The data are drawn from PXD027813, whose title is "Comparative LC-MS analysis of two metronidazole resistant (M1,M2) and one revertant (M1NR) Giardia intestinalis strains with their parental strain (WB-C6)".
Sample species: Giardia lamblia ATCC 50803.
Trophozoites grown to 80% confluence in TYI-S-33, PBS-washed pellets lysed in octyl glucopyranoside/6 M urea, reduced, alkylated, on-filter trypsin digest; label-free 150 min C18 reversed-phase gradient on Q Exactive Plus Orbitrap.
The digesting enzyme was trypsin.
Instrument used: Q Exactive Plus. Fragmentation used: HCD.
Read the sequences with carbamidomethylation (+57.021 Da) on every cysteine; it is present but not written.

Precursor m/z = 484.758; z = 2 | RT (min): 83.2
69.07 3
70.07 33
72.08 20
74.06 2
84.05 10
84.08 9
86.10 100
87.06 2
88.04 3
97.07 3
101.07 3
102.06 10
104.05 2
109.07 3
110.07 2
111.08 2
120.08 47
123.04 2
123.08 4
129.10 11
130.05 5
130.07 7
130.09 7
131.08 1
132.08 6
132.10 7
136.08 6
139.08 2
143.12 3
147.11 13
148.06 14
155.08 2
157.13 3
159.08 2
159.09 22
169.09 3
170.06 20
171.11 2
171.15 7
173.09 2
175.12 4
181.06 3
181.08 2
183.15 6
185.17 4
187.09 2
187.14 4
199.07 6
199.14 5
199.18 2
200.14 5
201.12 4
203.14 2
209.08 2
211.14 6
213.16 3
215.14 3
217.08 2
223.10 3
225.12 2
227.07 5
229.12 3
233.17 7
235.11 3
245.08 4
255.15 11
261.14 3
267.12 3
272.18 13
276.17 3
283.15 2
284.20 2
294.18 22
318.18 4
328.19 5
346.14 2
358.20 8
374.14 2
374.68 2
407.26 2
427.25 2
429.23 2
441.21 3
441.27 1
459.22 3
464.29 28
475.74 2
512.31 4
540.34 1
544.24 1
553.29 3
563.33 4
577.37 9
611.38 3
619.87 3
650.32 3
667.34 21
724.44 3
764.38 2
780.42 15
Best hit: EDFIGIFK (99%)
PTMs: none | Formula: C47H69N9O13 | Calculated monoisotopic mass: 967.5015 Da | Explained intensity: 43% | Bond coverage: 6 of 7 | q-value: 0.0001 | Stretches of unproven order: E1-D2
Marked peaks:
mz,ion
84.05,imm(E-18)
84.08,imm(K-17)
86.10,imm(L/I)
88.04,imm(D)
102.06,a1
120.08,imm(F)
129.10,y1-18
130.09,y1-17
147.11,y1
217.08,a2
227.07,b2-18
245.08,b2
276.17,y2-18
284.20,int IGI
294.18,y2
318.18,int FIG
374.14,b3-18
407.26,y3
464.29,y4
544.24,b5-18
577.37,y5
724.44,y6